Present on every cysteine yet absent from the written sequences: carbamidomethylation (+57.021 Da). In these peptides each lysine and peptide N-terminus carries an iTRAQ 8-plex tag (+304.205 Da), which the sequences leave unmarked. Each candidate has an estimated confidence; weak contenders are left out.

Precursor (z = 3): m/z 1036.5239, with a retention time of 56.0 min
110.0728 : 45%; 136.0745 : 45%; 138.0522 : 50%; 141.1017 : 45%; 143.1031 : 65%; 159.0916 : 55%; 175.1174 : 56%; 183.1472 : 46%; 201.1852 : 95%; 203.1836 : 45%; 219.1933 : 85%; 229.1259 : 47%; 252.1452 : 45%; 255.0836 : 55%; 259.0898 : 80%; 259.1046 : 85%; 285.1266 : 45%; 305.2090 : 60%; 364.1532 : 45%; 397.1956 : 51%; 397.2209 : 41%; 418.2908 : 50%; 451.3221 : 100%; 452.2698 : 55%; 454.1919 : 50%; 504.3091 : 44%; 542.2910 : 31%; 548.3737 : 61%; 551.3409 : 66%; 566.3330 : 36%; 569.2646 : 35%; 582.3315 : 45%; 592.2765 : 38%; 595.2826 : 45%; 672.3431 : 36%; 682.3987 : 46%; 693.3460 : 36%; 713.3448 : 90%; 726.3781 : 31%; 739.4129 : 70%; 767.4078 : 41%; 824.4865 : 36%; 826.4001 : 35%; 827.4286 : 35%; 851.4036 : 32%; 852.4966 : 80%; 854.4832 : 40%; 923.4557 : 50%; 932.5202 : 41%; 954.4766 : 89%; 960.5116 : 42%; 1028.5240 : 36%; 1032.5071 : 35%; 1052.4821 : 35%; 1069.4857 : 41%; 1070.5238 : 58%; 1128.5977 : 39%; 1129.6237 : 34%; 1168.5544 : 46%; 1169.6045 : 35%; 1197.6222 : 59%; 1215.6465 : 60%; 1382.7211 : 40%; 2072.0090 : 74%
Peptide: FVMGLFESPLADNTLVDQLGSQEHR
Estimated probability: 0.99
Also possible: nothing close
Molecular formula: C130[13C]7H215N36[15N]O43S; Theoretical neutral mass: 3106.5700 Da; Intensity explained: 35%; Backbone bonds with an ion: 15 of 24; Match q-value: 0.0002; Order not shown by the fragments: F6-E7, P9-N13, T14-L15, G20-S21, Q22-H24
Peak annotations:
110.0728 : 45% = immonium H; 136.0745 : 45% = ?; 138.0522 : 50% = ?; 141.1017 : 45% = ?; 143.1031 : 65% = ?; 159.0916 : 55% = ?; 175.1174 : 56% = y1; 183.1472 : 46% = ?; 201.1852 : 95% = ?; 203.1836 : 45% = ?; 219.1933 : 85% = ?; 229.1259 : 47% = ?; 252.1452 : 45% = ?; 255.0836 : 55% = ?; 259.0898 : 80% = ?; 259.1046 : 85% = ?; 285.1266 : 45% = ?; 305.2090 : 60% = intact tag; 364.1532 : 45% = internal FES; 397.1956 : 51% = ?; 397.2209 : 41% = ?; 418.2908 : 50% = ?; 451.3221 : 100% = ?; 452.2698 : 55% = b1; 454.1919 : 50% = ?; 504.3091 : 44% = ?; 542.2910 : 31% = ?; 548.3737 : 61% = ?; 551.3409 : 66% = b2; 566.3330 : 36% = ?; 569.2646 : 35% = y4; 582.3315 : 45% = ?; 592.2765 : 38% = ?; 595.2826 : 45% = ?; 672.3431 : 36% = ?; 682.3987 : 46% = b3; 693.3460 : 36% = ?; 713.3448 : 90% = y6; 726.3781 : 31% = ?; 739.4129 : 70% = b4; 767.4078 : 41% = ?; 824.4865 : 36% = a5; 826.4001 : 35% = y7; 827.4286 : 35% = ?; 851.4036 : 32% = ?; 852.4966 : 80% = b5; 854.4832 : 40% = ?; 923.4557 : 50% = ?; 932.5202 : 41% = ?; 954.4766 : 89% = y8; 960.5116 : 42% = ?; 1028.5240 : 36% = ?; 1032.5071 : 35% = ?; 1052.4821 : 35% = y9-NH3; 1069.4857 : 41% = y9; 1070.5238 : 58% = ?; 1128.5977 : 39% = b7; 1129.6237 : 34% = ?; 1168.5544 : 46% = y10; 1169.6045 : 35% = ?; 1197.6222 : 59% = b8-H2O; 1215.6465 : 60% = b8; 1382.7211 : 40% = y12; 2072.0090 : 74% = ?

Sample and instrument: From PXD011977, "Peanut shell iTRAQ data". The sample originates from Arachis hypogaea. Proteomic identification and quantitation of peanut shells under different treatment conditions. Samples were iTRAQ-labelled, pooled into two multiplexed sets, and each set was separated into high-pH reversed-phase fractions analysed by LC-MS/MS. Conditions of this sample: run type: fraction series; material: shell; extract: high-pH reversed-phase peptide fraction; itraq channels: mixed treatment conditions. Peptides were produced with trypsin as the protease. Note that the instrument was TripleTOF 5600.